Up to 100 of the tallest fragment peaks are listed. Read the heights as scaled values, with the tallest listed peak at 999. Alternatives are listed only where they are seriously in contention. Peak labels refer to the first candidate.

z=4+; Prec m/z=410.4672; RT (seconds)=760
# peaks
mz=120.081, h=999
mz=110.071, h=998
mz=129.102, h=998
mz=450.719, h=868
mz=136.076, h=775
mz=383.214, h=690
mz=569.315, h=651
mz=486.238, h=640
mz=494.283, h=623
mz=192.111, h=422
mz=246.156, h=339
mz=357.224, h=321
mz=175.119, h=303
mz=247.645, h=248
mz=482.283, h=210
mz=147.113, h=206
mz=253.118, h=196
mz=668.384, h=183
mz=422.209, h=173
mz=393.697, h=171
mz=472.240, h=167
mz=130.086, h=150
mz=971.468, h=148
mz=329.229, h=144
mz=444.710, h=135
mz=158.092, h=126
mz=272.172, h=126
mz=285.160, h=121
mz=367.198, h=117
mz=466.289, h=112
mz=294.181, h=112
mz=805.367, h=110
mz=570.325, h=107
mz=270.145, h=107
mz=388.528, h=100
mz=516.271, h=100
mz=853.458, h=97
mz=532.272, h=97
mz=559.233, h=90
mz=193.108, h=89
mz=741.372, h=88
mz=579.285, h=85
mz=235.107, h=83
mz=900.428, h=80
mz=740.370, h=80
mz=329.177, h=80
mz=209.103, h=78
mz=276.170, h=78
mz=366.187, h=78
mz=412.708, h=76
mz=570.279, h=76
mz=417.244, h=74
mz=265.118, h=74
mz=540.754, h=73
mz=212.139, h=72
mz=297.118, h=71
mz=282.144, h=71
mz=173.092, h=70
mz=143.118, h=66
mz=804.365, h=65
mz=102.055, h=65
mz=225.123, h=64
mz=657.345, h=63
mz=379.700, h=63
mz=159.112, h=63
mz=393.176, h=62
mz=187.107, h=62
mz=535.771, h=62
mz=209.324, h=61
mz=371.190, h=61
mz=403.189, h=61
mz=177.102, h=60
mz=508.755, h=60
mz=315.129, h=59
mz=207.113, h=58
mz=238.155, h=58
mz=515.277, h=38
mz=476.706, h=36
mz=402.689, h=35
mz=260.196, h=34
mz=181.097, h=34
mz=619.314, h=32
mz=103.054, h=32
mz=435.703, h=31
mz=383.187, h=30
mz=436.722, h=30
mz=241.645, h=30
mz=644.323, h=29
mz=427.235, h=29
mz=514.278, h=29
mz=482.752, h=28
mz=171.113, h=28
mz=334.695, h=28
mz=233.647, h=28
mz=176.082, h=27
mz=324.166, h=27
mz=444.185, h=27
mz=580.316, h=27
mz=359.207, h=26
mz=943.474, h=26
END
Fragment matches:
* 175.119 = y1
* 246.156 = y2
* 383.214 = y3
* 192.111 = y3++
* 482.283 = y4
* 241.645 = y4++
* 569.315 = y5
* 285.160 = y5++
* 668.384 = y6
* 334.695 = y6++
* 853.458 = y9
* 427.235 = y9++
* 357.224 = b3
* 494.283 = b4
* 247.645 = b4++
* 657.345 = b5
* 329.177 = b5++
* 393.697 = b6++
* 422.209 = b7++
* 900.428 = b8
* 450.719 = b8++
* 971.468 = b9
* 486.238 = b9++
* 535.771 = b10++
* 579.285 = b11++
* 158.092 = y1-NH3
* 366.187 = y3-NH3
* 482.752 = y10-H2O++
* 570.279 = b11-H2O++
* 329.229 = a3
* 466.289 = a4
* 943.474 = a9
* 143.118 = int. AV-CO
* 159.112 = int. VS-CO
* 171.113 = int. AV
* 187.107 = int. VS
* 209.103 = int. HA
* 315.129 = int. EGGA
* 324.166 = int. SVH
* 102.055 = immonium E
* 110.071 = immonium H
* 136.076 = immonium Y
First choice: RTVHYEGGAVSVHAR 99%
Modified residues: none | Chemical formula: C70H111N25O21 | Calculated monoisotopic mass: 1637.8386 Da | Matched intensity: 61% | Bond coverage: 12 of 14 | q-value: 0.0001 | Protein: Ryanodine receptor 2 (RYR2, Q92736) | Precursor neutral mass: 1637.840 Da | Order not fixed by the main ion series: R1-V3

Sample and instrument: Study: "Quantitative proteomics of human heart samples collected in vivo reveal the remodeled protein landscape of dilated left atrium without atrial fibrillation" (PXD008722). Origin (species): Homo sapiens. The sample: material: right atrium biopsy; clinical group: mitral valve regurgitation; fraction: 7. Digestion protease: trypsin. Peptides were fragmented with HCD and the spectra were recorded on Q Exactive.